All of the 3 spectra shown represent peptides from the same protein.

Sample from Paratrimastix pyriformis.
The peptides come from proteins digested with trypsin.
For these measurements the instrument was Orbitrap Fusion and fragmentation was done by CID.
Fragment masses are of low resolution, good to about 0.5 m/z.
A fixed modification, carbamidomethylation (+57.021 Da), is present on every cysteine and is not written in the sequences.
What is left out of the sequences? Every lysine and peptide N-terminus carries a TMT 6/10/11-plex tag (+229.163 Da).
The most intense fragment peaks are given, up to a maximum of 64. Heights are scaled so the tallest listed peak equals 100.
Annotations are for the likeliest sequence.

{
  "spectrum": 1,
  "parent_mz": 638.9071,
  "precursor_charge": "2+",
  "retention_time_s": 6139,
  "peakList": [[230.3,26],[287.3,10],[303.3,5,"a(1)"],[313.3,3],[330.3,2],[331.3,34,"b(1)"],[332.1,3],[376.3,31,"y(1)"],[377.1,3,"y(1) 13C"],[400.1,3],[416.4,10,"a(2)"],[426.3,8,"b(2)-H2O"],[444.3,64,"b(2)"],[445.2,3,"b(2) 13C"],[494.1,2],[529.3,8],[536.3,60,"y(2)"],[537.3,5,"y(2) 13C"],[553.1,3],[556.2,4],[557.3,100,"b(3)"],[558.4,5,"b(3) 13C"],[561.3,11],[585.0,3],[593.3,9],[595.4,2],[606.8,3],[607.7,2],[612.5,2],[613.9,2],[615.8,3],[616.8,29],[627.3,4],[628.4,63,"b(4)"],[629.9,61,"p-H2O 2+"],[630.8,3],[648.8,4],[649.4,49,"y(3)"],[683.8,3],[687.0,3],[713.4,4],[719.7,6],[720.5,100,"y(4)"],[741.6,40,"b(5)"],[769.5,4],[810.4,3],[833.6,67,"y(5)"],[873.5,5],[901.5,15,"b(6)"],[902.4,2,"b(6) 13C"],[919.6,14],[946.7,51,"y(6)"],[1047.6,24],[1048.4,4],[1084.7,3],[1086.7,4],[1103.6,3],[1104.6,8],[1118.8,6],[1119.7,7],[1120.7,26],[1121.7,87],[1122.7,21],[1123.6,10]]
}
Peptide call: TLLALCK (0.99)

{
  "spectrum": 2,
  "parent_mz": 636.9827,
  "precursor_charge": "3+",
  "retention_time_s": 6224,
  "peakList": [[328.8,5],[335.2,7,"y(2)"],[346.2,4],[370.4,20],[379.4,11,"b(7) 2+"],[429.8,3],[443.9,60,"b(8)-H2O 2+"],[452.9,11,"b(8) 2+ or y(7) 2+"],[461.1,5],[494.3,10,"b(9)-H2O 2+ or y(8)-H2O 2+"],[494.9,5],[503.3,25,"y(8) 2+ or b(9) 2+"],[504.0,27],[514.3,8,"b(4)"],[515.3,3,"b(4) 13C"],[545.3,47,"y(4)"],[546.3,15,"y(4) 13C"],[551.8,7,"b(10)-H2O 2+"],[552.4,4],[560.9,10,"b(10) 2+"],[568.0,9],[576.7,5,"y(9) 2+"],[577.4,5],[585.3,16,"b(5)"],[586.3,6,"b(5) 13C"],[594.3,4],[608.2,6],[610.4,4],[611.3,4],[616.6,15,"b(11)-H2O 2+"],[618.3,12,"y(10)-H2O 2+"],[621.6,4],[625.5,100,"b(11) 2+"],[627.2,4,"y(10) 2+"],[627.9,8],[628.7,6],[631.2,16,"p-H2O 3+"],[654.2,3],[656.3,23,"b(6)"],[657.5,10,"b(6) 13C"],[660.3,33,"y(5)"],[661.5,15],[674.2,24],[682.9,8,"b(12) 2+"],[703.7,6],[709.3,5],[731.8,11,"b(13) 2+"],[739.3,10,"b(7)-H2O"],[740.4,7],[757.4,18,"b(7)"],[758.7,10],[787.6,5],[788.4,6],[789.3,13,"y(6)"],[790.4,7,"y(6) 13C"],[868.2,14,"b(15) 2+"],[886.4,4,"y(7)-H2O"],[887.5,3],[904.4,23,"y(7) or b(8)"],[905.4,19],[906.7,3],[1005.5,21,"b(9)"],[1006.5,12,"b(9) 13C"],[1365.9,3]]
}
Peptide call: AAAAAATFTDEDPLCR (0.99)

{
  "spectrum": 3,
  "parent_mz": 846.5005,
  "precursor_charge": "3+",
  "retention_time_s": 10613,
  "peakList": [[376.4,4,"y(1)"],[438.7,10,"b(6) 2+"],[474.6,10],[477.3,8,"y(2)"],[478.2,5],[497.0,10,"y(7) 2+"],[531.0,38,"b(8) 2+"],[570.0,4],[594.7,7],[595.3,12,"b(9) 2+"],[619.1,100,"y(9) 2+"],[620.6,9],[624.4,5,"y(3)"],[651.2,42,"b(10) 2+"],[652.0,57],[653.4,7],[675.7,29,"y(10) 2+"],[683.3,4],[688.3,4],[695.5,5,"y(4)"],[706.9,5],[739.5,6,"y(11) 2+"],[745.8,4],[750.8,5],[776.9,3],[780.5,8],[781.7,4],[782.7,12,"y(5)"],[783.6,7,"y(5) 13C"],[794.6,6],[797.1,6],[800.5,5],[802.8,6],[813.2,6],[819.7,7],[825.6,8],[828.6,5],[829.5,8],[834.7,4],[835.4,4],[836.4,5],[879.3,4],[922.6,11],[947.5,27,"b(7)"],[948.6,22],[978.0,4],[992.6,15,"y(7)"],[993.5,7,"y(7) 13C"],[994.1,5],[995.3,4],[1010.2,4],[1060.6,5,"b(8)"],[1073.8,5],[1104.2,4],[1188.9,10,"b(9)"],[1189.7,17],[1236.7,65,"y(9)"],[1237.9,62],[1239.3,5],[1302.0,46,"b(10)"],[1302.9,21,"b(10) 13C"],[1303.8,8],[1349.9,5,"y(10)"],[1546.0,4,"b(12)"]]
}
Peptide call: YLLSIGALQLPM(+15.99)PLSAFTK (0.99)

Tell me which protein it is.
Ankyrin repeat protein (PAPYR_10338, A0ABQ8U654).